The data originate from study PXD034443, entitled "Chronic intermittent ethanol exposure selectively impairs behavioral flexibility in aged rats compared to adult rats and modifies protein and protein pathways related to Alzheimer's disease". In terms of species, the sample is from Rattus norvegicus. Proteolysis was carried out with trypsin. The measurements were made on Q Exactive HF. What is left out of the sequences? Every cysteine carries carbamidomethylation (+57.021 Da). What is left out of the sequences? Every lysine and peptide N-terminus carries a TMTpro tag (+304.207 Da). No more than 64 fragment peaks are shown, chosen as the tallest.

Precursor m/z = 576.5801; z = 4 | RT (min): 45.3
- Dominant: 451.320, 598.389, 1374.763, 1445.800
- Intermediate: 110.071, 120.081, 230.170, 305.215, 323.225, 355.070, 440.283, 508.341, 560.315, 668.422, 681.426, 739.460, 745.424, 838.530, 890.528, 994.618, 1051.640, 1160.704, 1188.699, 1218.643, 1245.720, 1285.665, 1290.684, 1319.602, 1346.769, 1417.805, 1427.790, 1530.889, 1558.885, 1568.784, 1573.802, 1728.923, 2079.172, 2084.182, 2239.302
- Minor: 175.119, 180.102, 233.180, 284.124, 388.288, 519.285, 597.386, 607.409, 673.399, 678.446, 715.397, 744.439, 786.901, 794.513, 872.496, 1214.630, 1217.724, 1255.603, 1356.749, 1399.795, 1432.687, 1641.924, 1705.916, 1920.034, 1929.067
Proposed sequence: QKEGHGEAIM[Oxidation]FK - very high
Formula: C84[13C]21H170N20[15N]6O28S
Precursor mass error: -0.5 ppm
Explained intensity: 67%
Observed mass: 2302.291 Da
Matched peaks: 110.071 imm H, 120.081 imm F, 305.215 whole tag, 451.320 y_1, 598.389 y_2, 681.426 y_3-64, 745.424 y_3, 794.513 y_4-64, 994.618 b_3, 1051.640 b_4, 1160.704 a_5, 1188.699 b_5, 1217.724 a_6, 1245.720 b_6, 1346.769 a_7, 1356.749 b_7-18, 1374.763 b_7, 1417.805 a_8, 1427.790 b_8-18, 1445.800 b_8, 1530.889 a_9, 1558.885 b_9, 1641.924 b_10-64, 1705.916 b_10